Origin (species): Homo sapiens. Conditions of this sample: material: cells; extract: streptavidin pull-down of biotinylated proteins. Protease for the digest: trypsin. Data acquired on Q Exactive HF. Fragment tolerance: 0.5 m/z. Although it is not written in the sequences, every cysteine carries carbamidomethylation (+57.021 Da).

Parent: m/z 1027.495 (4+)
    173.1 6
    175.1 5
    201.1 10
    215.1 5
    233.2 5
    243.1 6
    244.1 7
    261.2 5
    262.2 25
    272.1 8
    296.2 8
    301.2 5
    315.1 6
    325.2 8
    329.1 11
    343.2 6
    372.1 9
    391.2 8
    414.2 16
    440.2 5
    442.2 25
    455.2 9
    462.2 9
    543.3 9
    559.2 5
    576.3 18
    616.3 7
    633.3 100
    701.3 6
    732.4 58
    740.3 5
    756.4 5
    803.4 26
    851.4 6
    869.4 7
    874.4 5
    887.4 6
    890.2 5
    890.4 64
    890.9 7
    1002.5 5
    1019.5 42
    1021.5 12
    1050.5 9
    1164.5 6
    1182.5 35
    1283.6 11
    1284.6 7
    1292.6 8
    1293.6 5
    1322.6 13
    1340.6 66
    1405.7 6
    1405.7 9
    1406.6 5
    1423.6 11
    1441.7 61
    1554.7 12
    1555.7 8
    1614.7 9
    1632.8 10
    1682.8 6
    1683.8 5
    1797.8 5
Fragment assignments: no assignments
Potential peptides: unassigned
Measured neutral mass: 4105.951 Da